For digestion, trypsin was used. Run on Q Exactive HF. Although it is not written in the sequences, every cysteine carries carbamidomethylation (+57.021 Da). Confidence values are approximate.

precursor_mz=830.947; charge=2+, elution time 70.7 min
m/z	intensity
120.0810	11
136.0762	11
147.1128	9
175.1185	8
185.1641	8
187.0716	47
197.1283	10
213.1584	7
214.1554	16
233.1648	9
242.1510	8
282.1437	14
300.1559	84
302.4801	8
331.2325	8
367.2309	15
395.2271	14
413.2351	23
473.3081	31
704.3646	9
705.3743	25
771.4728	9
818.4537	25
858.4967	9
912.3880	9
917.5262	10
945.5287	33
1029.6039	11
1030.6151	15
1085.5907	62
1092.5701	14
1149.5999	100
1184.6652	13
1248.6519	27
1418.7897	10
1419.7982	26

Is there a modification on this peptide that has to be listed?
Yes. Modification list: oxidation on M7.

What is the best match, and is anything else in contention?
EGLLVGM(ox)SSGAAVAAALK
ID confidence: confident, 99%

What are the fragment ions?
1149.5999: y13
300.1559: b3
1085.5907: y13-CH4SO
187.0716: b2
945.5287: y11
473.3081: y5
1248.6519: y14
413.2351: b4
282.1437: b3-H2O
1092.5701: y12
395.2271: b4-H2O
1184.6652: y14-CH4SO
771.4728: y9
858.4967: y10
147.1128: y1
331.2325: y3
242.1510: int(AAV)
185.1641: int(LV-CO)
213.1584: int(LV)